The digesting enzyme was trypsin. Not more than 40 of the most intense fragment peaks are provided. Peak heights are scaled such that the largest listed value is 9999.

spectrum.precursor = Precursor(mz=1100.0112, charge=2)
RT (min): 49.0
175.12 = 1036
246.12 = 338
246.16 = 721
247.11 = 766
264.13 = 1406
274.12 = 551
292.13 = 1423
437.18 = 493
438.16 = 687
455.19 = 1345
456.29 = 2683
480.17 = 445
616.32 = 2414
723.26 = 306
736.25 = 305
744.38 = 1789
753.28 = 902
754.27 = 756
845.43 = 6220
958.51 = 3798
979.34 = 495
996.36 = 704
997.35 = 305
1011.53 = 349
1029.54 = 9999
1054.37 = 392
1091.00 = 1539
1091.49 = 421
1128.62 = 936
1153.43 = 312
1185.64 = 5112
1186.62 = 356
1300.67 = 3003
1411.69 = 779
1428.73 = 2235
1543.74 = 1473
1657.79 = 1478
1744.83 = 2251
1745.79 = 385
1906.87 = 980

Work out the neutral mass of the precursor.
2198.008 Da. Working: subtract the proton mass 1.00728 from the m/z, then multiply by 2.

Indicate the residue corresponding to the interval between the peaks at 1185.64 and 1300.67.
Gap: 115.03 | Match: aspartate (D) | Residue mass: 115.03

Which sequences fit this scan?
QYYSNDQDGVALTQC[Carbamidomethyl]PIAR - 99%

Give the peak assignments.
175.12 = y1; 246.16 = y2; 264.13 = a2; 274.12 = b2-H2O; 292.13 = b2; 437.18 = b3-H2O; 438.16 = b3-NH3; 455.19 = b3; 456.29 = y4; 480.17 = internal YSND; 616.32 = y5; 744.38 = y6; 753.28 = b6-H2O; 754.27 = b6-NH3; 845.43 = y7; 958.51 = y8; 996.36 = b8-H2O; 997.35 = b8-NH3; 1011.53 = y9-H2O; 1029.54 = y9; 1054.37 = b9-NH3; 1091.00 = p-H2O(2+); 1091.49 = p-NH3(2+); 1128.62 = y10; 1185.64 = y11; 1300.67 = y12; 1411.69 = y13-NH3; 1428.73 = y13; 1543.74 = y14; 1657.79 = y15; 1744.83 = y16